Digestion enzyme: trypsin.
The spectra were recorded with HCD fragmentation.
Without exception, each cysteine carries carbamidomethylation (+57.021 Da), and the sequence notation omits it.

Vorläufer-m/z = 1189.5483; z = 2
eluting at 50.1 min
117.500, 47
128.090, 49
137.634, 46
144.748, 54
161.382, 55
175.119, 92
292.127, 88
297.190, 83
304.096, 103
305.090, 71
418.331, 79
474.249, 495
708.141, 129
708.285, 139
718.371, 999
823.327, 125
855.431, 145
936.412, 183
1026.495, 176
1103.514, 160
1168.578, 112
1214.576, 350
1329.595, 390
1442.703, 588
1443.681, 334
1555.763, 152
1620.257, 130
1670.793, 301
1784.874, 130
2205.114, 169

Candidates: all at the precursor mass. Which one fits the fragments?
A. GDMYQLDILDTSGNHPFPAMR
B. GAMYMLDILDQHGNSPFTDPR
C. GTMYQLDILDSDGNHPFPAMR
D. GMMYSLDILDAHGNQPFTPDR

A, namely GDMYQLDILDTSGNHPFPAMR. The counts of b and y ions that match are 13 for A, 1 for B, 5 for C and 1 for D.

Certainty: high
Interpreted peaks: 175.119 is y(1) | 292.127 is YQ internal | 304.096 is b(3) | 474.249 is y(4) | 718.371 is y(6) | 823.327 is b(7) | 855.431 is y(7) | 936.412 is b(8) | 1026.495 is y(9) | 1103.514 is y(19)^2+ | 1214.576 is y(11) | 1329.595 is y(12) | 1555.763 is y(14) | 1670.793 is y(15)